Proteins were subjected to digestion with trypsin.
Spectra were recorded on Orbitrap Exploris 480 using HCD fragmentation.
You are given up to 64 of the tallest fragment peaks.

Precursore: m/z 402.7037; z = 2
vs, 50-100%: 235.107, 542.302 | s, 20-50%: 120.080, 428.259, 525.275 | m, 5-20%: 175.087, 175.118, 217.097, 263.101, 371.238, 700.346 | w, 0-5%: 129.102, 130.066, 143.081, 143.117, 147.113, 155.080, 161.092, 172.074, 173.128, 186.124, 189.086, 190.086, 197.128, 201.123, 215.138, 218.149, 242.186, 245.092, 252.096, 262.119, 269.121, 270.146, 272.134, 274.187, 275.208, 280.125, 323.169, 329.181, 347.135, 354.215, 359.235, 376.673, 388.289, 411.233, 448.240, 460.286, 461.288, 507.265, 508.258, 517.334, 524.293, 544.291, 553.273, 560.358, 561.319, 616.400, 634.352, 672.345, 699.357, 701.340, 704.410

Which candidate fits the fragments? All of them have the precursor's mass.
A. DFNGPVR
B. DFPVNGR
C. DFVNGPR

A fits best. Number of matched b and y ions: 6 for A, 3 for B and 3 for C.

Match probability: 99%
Annotation:
immonium F 120.080
internal-GP 155.080
y1 175.118
internal-PV 197.128
a2 235.107
b2-H2O 245.092
internal-FN 262.119
b2 263.101
internal-NGP 269.121
y2 274.187
y3-NH3 354.215
y3 371.238
y4-NH3 411.233
y4 428.259
y5-NH3 525.275
y5 542.302
y6-NH3 672.345